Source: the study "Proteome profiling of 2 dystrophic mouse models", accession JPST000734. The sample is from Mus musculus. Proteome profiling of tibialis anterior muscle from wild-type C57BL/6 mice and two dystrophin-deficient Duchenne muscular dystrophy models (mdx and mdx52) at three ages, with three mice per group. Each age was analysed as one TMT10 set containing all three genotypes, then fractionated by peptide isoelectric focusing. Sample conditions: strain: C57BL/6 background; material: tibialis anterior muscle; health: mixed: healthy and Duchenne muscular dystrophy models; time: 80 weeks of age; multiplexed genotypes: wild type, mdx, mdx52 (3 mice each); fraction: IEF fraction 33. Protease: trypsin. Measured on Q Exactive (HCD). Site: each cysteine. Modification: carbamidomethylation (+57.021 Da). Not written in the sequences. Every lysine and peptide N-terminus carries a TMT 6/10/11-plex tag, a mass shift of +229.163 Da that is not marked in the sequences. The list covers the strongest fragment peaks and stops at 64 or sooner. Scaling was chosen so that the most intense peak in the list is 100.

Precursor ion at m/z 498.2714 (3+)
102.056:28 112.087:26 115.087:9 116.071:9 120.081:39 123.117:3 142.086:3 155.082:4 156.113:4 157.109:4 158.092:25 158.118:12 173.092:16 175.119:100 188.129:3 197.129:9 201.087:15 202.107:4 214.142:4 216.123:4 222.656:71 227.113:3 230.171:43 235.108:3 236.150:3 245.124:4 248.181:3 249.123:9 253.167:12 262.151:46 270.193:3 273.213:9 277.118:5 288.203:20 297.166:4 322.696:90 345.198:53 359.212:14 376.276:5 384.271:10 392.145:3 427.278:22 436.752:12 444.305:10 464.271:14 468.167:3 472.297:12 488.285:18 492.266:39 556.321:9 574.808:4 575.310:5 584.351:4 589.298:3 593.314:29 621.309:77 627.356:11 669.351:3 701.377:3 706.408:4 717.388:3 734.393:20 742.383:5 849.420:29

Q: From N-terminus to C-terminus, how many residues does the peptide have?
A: The peptide has 10 residues.

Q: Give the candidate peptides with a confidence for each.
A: DFELDAELRR, probability 99%

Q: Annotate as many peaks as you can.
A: Imm-E 102.056 | Imm-R-NH3 112.087 | Imm-F 120.081 | y1-H2O 157.109 | y1-NH3 158.092 | internal AE-CO 173.092 | y1 175.119 | internal AE 201.087 | y3-NH3²⁺ 214.142 | y3²⁺ 222.656 | tag ion 230.171 | internal FE-CO 249.123 | internal LR 270.193 | internal FE 277.118 | y5²⁺ 322.696 | b1 345.198 | y3-NH3 427.278 | y7²⁺ 436.752 | y3 444.305 | a2 464.271 | b2 492.266 | y4-NH3 556.321 | y9²⁺ 574.808 | y9²⁺+i 575.310 | a3 593.314 | b3 621.309 | y5-NH3 627.356 | b4 734.393 | y6-NH3 742.383 | b5 849.420

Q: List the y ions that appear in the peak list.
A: y1, y3, y5, y7 and y9.